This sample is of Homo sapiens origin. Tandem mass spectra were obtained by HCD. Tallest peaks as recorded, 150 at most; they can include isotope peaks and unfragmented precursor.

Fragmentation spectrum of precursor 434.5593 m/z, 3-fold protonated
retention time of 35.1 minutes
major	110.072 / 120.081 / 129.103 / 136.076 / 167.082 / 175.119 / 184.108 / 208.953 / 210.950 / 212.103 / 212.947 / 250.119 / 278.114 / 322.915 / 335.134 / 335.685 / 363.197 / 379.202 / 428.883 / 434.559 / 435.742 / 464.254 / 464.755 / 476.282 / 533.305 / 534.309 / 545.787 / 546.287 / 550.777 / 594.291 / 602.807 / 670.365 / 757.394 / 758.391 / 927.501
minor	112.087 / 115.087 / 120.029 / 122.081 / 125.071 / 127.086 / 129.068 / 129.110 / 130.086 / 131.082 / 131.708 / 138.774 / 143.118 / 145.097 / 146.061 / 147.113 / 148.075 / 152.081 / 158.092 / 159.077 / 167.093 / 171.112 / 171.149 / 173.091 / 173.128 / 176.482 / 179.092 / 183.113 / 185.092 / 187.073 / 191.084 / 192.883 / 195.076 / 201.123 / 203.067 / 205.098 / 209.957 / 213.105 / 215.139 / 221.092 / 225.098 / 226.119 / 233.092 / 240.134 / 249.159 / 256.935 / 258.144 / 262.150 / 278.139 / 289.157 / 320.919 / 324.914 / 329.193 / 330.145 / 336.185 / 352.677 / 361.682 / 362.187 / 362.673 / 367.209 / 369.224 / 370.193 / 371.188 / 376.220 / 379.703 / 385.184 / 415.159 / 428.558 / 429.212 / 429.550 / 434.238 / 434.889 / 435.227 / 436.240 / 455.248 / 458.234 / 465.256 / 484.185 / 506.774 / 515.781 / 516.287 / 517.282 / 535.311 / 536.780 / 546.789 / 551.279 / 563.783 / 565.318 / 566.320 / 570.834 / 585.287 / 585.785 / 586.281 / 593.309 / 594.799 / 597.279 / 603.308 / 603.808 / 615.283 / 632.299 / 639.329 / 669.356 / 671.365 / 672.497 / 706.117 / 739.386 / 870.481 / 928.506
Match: PNYGLSHGLTSR
Estimated confidence: high, 99%
Mods: none
Monoisotopic mass: 1300.6524 Da
Cleavages seen: 11 of 11
Source protein: Haloacid dehalogenase-like hydrolase domain-containing protein 3 (HDHD3, Q9BSH5)
Residues: 61-72
Neutral mass: 1300.656 Da
Stretches of unproven order: none
Peak labels: H immonium = 110.072; R-NH3 immonium = 112.087; Y immonium = 136.076; int(GL-CO) = 143.118; y1-NH3 = 158.092; int(GL) = 171.112; int(LS-CO) = 173.128; y1 = 175.119; int(LS-H2O) = 183.113; a2 = 184.108; b2-NH3 = 195.076; int(LS) = 201.123; b2 = 212.103; b2 M+1 = 213.105; int(LT) = 215.139; int(YG) = 221.092; int(SH) = 225.098; int(GLS-H2O) = 240.134; int(NY-CO) = 250.119; int(GLS) = 258.144; y2 = 262.150; int(NY) = 278.114; int(NYG) = 335.134; y6++ = 335.685; y6++ M+1 = 336.185; y3 = 363.197; y7-H2O++ = 370.193; y7++ = 379.202; y7++ M+1 = 379.703; b7++ = 385.184; b4-NH3 = 415.159; parent-H2O+++ = 428.558; parent-NH3+++ = 428.883; parent+++ = 434.559; parent+++ M+1 = 434.889; parent+++ M+2 = 435.227; y9-H2O++ = 455.248; y9++ = 464.254; y9++ M+1 = 464.755; y9++ M+2 = 465.256; y4 = 476.282; y5 = 533.305; y5 M+1 = 534.309; y5 M+2 = 535.311; y10-H2O++ = 536.780; y10++ = 545.787; y10++ M+1 = 546.287; y10++ M+2 = 546.789; y11-NH3++ = 594.291; y11++ = 602.807; y11++ M+1 = 603.308; y11++ M+2 = 603.808; b6-NH3 = 615.283; b6 = 632.299; y6 = 670.365; y6 M+1 = 671.365; y7-H2O = 739.386; y7 = 757.394; y7 M+1 = 758.391; y8 = 870.481; y9 = 927.501; y9 M+1 = 928.506